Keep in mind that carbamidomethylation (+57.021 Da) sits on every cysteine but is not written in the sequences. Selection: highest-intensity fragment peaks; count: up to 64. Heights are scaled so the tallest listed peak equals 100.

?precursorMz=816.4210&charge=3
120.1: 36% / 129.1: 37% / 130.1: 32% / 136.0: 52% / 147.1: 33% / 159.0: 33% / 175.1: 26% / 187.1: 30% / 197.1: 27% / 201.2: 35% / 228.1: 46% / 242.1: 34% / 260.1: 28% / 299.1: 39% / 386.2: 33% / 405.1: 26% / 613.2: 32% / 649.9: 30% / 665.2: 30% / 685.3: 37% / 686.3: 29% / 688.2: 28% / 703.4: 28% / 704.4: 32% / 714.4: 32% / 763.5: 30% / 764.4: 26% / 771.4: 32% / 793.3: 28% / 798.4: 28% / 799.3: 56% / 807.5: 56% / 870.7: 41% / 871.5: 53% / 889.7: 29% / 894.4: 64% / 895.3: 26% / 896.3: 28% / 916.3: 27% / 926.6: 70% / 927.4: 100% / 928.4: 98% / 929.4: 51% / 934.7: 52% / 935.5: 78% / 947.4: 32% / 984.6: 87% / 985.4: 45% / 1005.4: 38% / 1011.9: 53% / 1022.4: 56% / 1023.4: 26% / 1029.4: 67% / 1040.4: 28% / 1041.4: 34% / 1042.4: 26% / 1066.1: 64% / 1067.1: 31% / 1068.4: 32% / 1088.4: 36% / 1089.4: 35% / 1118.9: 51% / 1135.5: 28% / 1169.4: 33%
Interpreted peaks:
175.1	y1
386.2	y3
685.3	y6
799.3	y7
927.4	y8
1040.4	y9
1169.4	y10
649.9	y11++
714.4	y12++
870.7	y15++
934.7	y16++
984.6	y17++
1066.1	y18++
159.0	b2
704.4	b13++
136.0	Y immonium
Peptide matches:
#1 ASSAYVQSLIEEEIKNGIEPNR - 99%
Calculated monoisotopic mass: 2446.2340 Da
Error: +2.9 ppm
Cleavages seen: 14 of 21
Observed mass: 2446.241 Da

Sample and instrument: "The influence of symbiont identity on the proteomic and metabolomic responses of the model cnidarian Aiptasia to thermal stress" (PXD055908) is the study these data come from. Material from Exaiptasia diaphana was analysed. The sample: material: host tissue fraction (symbionts removed). Proteolytic enzyme: trypsin. Instrument: Orbitrap Fusion Lumos (fragmentation by HCD). Low-resolution MS/MS; allow 0.5 m/z on fragment masses.